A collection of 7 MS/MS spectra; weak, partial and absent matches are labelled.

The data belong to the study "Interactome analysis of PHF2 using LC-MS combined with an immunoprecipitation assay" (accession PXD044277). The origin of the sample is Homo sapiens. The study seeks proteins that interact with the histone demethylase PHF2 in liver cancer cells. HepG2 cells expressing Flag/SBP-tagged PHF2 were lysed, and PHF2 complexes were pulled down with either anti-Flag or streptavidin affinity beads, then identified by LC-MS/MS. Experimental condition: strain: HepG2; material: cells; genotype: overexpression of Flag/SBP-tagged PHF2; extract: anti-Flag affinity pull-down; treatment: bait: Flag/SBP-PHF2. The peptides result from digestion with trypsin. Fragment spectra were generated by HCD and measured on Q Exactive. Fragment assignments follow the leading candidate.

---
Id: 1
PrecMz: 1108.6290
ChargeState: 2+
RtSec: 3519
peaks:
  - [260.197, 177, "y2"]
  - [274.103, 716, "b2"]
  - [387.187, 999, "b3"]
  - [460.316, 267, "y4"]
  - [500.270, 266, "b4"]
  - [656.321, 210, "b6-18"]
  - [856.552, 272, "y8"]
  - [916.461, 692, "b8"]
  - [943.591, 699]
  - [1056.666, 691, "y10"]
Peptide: (cam)-TDLLSSLEMILSPTVVSILK (prob. 40%)
Neutral mass: 2215.243 Da

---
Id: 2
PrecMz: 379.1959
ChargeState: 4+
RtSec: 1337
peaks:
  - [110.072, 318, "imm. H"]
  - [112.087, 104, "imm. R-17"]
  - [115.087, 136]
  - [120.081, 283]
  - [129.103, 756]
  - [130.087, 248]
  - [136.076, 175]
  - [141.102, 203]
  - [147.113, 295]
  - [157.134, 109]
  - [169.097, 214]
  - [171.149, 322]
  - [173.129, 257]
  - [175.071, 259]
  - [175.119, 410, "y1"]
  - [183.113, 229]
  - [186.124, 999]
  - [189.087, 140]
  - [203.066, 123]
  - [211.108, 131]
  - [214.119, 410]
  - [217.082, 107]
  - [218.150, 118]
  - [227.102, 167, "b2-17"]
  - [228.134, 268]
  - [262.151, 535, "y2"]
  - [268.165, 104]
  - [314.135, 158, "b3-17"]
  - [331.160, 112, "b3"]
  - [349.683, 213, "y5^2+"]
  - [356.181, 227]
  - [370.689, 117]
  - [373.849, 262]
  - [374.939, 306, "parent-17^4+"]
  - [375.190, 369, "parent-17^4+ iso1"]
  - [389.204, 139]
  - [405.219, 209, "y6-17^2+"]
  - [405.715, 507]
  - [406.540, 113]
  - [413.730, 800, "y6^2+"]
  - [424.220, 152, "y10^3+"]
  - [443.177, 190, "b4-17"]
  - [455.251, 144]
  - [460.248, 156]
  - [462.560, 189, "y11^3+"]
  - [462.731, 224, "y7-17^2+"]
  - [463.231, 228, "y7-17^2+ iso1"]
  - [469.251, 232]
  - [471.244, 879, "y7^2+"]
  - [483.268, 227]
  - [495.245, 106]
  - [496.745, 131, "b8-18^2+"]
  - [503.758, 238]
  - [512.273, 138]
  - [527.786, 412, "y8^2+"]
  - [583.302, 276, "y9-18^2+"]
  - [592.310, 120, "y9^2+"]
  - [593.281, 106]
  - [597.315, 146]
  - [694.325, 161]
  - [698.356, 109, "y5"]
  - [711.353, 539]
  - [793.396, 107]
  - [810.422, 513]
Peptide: KDSELDKH(cam)LESR (prob. 50%); KDSELDKHLE(cam)SR (prob. 25%)
These differ only in where the modification sits.
Neutral mass: 1512.754 Da

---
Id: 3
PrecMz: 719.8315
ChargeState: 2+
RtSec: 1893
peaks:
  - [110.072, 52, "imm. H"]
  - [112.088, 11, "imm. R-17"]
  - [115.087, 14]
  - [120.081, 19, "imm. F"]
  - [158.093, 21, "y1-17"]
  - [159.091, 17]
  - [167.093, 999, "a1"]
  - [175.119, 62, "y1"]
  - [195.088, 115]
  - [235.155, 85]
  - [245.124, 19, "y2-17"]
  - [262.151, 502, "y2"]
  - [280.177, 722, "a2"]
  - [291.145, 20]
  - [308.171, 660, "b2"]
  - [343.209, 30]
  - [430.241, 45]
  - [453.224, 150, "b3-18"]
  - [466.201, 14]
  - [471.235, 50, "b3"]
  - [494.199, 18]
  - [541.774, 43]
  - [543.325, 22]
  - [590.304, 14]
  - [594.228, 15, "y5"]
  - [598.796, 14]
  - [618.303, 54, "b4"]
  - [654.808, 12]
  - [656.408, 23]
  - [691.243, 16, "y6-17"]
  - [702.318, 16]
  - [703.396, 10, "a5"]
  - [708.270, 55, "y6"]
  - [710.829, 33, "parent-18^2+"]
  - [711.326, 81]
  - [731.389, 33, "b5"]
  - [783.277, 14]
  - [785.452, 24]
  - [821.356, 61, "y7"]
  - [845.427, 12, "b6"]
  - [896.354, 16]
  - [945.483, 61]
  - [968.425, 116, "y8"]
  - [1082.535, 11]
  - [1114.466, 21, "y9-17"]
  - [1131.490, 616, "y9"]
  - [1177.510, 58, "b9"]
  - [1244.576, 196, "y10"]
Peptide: H(cam)IYFINC(cam)GDSR (prob. 80%); (cam)-HIYFINC(cam)GDSR (prob. 10%)
These differ only in where the modification sits.
Neutral mass: 1437.648 Da

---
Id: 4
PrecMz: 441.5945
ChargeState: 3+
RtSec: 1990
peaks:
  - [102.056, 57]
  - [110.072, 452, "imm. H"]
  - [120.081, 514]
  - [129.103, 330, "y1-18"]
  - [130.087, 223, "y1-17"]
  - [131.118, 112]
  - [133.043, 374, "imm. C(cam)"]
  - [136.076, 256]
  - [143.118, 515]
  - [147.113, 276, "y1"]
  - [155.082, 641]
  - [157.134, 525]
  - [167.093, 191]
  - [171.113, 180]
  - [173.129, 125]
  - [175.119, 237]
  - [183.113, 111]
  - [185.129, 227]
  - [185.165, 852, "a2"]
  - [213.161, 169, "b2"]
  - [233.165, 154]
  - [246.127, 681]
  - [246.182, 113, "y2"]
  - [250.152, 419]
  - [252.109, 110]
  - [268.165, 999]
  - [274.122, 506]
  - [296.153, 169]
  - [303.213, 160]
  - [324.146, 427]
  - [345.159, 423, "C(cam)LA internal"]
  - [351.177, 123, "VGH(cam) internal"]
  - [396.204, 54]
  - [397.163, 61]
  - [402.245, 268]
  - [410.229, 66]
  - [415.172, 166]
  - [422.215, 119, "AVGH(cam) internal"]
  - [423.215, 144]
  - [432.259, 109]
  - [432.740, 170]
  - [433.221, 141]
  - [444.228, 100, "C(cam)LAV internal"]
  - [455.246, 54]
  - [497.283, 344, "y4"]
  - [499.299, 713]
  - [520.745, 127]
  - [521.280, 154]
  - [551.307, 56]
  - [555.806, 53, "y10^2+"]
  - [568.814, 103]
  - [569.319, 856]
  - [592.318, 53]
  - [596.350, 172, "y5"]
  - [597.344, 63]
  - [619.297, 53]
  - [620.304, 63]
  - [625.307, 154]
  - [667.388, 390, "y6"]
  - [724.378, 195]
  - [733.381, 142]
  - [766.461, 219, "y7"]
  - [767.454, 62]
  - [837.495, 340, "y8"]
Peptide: VLC(cam)LAVAVGH(cam)VK (prob. 75%)
Neutral mass: 1321.762 Da

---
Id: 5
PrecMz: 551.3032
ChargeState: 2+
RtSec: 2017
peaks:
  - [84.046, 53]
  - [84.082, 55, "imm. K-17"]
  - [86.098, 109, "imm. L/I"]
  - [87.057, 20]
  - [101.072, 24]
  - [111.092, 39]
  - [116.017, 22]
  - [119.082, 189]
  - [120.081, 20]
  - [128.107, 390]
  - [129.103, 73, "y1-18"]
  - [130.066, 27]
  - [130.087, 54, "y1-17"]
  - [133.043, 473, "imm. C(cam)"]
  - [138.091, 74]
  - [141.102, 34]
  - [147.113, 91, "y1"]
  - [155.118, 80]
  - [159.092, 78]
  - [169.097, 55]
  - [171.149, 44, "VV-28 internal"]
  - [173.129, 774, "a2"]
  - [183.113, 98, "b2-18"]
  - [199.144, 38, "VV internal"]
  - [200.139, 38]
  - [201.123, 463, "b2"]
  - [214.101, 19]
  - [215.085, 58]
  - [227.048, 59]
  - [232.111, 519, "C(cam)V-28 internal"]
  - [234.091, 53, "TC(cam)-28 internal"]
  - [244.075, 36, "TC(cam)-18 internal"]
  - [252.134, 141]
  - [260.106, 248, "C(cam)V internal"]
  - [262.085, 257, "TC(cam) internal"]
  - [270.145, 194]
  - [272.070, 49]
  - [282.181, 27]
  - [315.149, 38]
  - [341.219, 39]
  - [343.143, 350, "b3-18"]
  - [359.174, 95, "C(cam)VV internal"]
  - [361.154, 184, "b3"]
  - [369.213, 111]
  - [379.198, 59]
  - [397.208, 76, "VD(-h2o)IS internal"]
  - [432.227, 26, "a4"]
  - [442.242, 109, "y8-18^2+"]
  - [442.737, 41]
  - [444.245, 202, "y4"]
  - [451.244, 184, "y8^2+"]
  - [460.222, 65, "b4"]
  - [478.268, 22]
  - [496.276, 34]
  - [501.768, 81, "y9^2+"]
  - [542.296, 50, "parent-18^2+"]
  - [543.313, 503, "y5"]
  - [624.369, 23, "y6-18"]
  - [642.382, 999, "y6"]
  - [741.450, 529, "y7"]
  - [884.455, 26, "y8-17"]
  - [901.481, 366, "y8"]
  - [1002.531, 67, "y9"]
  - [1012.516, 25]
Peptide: VTC(cam)VVVD(-h2o)ISK (prob. 80%); VTC(cam)VVVDIS(-h2o)K (prob. 10%)
These differ only in where the modification sits.
Neutral mass: 1100.592 Da

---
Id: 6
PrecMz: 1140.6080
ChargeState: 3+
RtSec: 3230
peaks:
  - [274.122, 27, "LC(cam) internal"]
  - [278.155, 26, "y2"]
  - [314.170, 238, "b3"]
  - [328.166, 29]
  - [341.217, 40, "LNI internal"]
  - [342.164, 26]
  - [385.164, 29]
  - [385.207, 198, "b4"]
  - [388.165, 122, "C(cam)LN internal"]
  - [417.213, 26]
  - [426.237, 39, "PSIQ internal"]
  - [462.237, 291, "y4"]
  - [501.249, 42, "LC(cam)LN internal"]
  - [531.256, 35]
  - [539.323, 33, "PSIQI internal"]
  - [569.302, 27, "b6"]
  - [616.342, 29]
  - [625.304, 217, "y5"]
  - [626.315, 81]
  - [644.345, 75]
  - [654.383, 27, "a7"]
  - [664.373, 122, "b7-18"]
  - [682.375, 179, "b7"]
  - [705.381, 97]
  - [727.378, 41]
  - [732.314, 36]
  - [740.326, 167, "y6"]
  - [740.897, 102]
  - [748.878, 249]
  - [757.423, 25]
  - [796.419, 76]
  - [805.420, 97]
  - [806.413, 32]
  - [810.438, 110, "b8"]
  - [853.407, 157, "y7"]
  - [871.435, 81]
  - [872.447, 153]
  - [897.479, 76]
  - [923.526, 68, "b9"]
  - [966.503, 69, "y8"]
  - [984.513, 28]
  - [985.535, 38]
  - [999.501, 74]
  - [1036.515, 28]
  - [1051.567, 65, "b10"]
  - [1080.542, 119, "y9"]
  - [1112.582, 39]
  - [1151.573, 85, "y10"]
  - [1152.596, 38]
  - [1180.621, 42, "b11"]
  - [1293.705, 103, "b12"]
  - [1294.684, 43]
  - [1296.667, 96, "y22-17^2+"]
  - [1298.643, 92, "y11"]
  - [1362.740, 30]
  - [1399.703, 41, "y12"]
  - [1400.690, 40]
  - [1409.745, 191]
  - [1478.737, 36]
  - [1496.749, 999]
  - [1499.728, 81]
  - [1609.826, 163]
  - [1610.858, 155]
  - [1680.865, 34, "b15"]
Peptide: ALEAPSIQIQELC(cam)LNIIP(ox)TFANLIDYPSMK at M+1 (prob. 70%)
Neutral mass: 3418.802 Da (M+1 peak)

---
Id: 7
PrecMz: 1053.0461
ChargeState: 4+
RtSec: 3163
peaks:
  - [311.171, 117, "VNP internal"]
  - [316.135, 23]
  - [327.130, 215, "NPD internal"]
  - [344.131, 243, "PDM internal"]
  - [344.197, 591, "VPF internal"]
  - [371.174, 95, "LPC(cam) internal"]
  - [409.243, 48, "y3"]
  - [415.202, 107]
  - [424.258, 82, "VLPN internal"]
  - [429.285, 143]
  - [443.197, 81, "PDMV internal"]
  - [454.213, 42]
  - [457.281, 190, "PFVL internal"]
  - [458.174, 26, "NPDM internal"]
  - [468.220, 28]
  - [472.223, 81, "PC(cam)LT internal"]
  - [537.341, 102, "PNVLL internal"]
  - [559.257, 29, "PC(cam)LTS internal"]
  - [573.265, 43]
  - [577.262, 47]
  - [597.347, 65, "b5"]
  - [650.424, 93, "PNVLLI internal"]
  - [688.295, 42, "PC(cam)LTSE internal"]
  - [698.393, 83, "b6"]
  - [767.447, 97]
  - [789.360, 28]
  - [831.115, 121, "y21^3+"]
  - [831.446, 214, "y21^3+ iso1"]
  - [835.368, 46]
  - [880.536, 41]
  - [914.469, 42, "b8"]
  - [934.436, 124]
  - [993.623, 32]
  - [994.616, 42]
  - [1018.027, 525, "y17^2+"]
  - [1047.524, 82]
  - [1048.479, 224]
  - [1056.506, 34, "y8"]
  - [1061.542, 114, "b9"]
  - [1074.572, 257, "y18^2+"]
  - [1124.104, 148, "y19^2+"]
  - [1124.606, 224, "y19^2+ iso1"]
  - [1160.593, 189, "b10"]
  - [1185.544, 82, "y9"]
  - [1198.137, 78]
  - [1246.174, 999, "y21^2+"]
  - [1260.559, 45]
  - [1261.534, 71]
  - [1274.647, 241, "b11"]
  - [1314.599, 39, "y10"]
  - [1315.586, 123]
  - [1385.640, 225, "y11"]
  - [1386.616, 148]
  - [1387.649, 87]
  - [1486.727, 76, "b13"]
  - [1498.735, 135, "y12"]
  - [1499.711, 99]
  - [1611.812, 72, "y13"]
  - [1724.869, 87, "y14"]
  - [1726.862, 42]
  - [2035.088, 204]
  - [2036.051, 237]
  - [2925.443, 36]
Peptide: ILPC(cam)LTSEFVNPDMVPFVLPNVLLIAEEC(cam)TKEEYVK at M+2 (prob. 99%)
Elemental formula: C192H304N42O57S3; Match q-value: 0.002; Neutral mass: 4208.155 Da (M+2 peak)